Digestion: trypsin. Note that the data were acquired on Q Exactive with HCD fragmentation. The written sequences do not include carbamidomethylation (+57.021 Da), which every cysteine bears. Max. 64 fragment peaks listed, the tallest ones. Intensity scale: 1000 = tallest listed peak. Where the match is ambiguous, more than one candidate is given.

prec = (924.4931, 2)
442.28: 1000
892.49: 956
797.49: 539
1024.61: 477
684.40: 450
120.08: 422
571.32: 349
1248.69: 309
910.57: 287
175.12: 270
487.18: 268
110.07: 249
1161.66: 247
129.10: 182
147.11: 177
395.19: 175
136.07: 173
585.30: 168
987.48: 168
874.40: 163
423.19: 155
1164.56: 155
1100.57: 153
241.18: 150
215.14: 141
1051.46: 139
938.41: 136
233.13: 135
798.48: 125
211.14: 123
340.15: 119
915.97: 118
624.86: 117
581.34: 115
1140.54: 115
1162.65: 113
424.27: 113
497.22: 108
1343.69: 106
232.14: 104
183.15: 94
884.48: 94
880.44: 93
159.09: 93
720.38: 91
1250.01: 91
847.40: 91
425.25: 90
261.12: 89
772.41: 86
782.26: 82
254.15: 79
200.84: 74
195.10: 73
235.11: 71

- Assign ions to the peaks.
  110.07: immonium H, 175.12: y1, 183.15: PI-CO internal, 211.14: PI internal, 232.14: y2, 340.15: b3, 423.19: b4-CH4SO, 424.27: y4-H2O, 425.25: y4-NH3, 442.28: y4, 487.18: b4, 571.32: y5, 581.34: y10²⁺, 624.86: y11²⁺, 684.40: y6, 797.49: y7, 874.40: b8-CH4SO, 892.49: precursor-CH4SO²⁺, 910.57: y8, 915.97: precursor-NH3²⁺, 938.41: b8, 987.48: b9-CH4SO, 1024.61: y9, 1100.57: b10-CH4SO, 1161.66: y10, 1164.56: b10, 1248.69: y11

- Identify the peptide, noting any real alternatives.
  (pyro)-QIDM(ox)LSHNIILEPIGR - 99%